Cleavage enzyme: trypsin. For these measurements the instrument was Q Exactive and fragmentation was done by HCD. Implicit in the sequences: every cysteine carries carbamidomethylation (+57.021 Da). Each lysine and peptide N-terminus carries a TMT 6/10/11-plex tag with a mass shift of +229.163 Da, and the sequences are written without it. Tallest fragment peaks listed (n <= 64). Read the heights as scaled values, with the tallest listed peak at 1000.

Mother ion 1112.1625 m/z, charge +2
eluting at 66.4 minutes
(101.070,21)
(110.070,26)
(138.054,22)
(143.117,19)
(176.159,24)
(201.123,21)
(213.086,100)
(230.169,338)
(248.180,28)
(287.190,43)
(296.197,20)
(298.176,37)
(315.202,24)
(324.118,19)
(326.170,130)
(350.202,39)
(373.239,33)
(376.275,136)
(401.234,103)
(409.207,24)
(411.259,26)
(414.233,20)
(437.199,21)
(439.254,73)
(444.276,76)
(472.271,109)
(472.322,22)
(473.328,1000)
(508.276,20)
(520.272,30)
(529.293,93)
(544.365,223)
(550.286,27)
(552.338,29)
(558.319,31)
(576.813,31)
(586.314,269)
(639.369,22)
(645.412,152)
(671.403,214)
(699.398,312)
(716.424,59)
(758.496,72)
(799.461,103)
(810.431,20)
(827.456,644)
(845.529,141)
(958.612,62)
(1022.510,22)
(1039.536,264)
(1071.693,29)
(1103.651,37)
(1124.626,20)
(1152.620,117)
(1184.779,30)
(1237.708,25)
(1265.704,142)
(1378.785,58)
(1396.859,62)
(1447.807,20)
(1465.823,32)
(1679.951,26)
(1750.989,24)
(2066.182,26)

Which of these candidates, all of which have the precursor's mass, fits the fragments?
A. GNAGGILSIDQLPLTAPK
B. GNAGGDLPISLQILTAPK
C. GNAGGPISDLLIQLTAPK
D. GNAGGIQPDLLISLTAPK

D - GNAGGIQPDLLISLTAPK. The b and y ion matches total 14 for A, 13 for B, 13 for C and 24 for D.

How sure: 99%
Ion assignments: 376.275 is y1, 473.328 is y2, 544.365 is y3, 645.412 is y4, 758.496 is y5, 845.529 is y6, 958.612 is y7, 1071.693 is y8, 1184.779 is y9, 1396.859 is y11, 287.190 is b1, 401.234 is b2, 472.271 is b3, 529.293 is b4, 586.314 is b5, 699.398 is b6, 827.456 is b7, 1039.536 is b9, 1152.620 is b10, 1265.704 is b11, 1378.785 is b12, 1465.823 is b13, 1679.951 is b15, 1750.989 is b16, 810.431 is b7-NH3, 1022.510 is b9-NH3, 1447.807 is b13-H2O, 373.239 is a2, 444.276 is a3, 558.319 is a5, 671.403 is a6, 799.461 is a7, 1124.626 is a10, 1237.708 is a11, 1103.651 is precursor-NH3^2, 201.123 is internal IS, 213.086 is internal PD, 326.170 is internal PDL, 439.254 is internal PDLL, 552.338 is internal PDLLI, 639.369 is internal PDLLIS, 101.070 is imm(Q), 230.169 is cleaved tag